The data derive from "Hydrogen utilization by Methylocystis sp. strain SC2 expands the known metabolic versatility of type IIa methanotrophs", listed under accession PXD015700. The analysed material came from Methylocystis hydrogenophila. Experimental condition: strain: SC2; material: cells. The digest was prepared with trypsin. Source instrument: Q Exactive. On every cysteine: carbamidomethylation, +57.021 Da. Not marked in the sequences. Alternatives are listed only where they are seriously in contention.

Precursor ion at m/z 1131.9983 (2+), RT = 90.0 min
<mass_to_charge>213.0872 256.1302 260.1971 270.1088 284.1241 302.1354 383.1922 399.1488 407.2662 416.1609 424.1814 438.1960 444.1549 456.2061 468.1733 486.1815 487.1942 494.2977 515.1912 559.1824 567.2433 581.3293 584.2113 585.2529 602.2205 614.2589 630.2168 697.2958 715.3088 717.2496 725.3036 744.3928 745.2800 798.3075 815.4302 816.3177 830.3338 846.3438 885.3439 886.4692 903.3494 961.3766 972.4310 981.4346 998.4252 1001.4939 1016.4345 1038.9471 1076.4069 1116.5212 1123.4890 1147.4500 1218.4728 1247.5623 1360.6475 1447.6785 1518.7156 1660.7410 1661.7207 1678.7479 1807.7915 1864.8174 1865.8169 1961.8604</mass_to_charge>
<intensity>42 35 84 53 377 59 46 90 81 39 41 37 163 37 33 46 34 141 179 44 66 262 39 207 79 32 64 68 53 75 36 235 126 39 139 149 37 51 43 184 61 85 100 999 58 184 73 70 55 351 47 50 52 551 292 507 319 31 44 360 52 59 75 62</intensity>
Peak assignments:
| m/z | ion |
|---|---|
| 260.1971 | y2 +LK |
| 407.2662 | y3 +F |
| 494.2977 | y4 +S |
| 581.3293 | y5 +S |
| 744.3928 | y6 +Y |
| 815.4302 | y7 +A |
| 886.4692 | y8 +A |
| 1001.4939 | y9 +D |
| 1116.5212 | y10 +D |
| 1247.5623 | y11 +M |
| 1360.6475 | y12 +L |
| 1447.6785 | y13 +S |
| 1518.7156 | y14 +A |
| 1678.7479 | y15 +C |
| 1807.7915 | y16 +E |
| 1864.8174 | y17 +G |
| 1961.8604 | y18 +P |
| 981.4346 | y18^2 |
| 1038.9471 | y19^2 +D |
| 302.1354 | b3 +VSD |
| 456.2061 | b5 +PG |
| 585.2529 | b6 +E |
| 745.2800 | b7 +C |
| 816.3177 | b8 +A |
| 903.3494 | b9 +S |
| 1016.4345 | b10 +L |
| 1660.7410 | y15-18 |
| 1661.7207 | y15-17 |
| 972.4310 | y18-18^2 |
| 284.1241 | b3-18 |
| 438.1960 | b5-18 |
| 567.2433 | b6-18 |
| 798.3075 | b8-18 |
| 885.3439 | b9-18 |
| 998.4252 | b10-18 |
| 1123.4890 | precursor-17^2 |
| 213.0872 | int DP |
| 270.1088 | int DPG |
| 399.1488 | int DPGE |
| 444.1549 | int PGEC |
| 515.1912 | int PGECA |
| 602.2205 | int PGECAS |
| 1865.8169 | y17 isotope |
Candidates, best first: {"VSDPGECASLMDDAAYSSFLK": "99%"}
Elemental formula: C96H147N23O36S2
Error: -0.0 ppm
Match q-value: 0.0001
Protein match: Glycine cleavage system H protein (gcvH, A0ABX6EIE2)
Position in protein: 102-122
Precursor neutral mass: 2261.982 Da
Order not fixed by the main ion series: V1-S2, L20-K21